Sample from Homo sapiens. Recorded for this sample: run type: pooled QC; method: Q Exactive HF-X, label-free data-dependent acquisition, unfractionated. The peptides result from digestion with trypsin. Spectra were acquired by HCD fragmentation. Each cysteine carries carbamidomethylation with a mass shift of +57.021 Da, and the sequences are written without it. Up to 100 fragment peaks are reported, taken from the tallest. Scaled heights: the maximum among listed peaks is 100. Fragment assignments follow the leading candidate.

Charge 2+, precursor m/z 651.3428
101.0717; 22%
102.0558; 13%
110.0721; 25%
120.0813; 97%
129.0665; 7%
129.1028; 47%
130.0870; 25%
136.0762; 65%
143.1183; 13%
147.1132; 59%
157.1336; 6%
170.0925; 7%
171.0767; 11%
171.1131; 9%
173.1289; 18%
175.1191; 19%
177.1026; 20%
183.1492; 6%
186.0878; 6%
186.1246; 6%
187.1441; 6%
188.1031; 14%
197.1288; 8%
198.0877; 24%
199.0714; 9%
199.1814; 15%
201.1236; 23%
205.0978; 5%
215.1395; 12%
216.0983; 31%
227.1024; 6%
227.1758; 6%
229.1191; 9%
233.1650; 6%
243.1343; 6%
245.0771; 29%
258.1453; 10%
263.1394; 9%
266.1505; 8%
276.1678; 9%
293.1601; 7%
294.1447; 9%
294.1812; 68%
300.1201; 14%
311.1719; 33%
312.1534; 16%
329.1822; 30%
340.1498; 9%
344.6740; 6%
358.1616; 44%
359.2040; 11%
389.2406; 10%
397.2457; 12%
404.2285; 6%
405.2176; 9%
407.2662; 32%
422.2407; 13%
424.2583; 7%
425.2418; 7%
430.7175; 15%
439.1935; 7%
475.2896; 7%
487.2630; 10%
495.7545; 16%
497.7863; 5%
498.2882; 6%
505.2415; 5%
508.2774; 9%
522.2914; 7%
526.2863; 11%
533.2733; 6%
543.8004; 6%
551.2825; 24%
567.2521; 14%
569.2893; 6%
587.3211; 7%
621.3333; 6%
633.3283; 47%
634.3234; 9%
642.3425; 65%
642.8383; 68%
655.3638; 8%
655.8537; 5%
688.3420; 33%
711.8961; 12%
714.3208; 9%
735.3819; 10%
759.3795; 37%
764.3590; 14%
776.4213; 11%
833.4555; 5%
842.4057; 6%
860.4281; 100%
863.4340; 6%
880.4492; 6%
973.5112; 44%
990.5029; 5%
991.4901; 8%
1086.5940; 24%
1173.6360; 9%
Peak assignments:
mz,ion
147.11,y1
294.18,y2
422.24,y3
551.28,y4
688.34,y5
344.67,y5++
759.38,y6
860.43,y7
430.72,y7++
973.51,y8
487.26,y8++
1086.59,y9
543.80,y9++
1173.64,y10
587.32,y10++
216.10,b2
329.18,b3
880.45,b8
129.10,y1-H2O
130.09,y1-NH3
404.23,y3-H2O
405.22,y3-NH3
533.27,y4-H2O
198.09,b2-H2O
199.07,b2-NH3
311.17,b3-H2O
312.15,b3-NH3
424.26,b4-H2O
425.24,b4-NH3
526.29,b5-NH3
863.43,b8-NH3
990.50,b9-H2O
991.49,b9-NH3
495.75,b9-H2O++
569.29,b10-H2O++
101.07,a1
188.10,a2
642.34,prec-H2O++
642.84,prec-NH3++
173.13,internal SL-CO
187.14,internal IT-CO
197.13,internal IT-H2O
199.18,internal LI-CO
201.12,internal SL
215.14,internal IT
227.18,internal LI
439.19,internal TAHE
102.06,immonium E
110.07,immonium H
120.08,immonium F
Candidate: QSLITAHEQFK
Chance of being right: 90%
Mods: none
Chemical formula: C58H92N16O18
Cleavages seen: 10 of 10
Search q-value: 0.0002
Protein: Alpha-actinin-2 (ACTN2, P35609)
Residues: 552-562
Protein's organism: Homo sapiens
Termini: one end was not made by the enzyme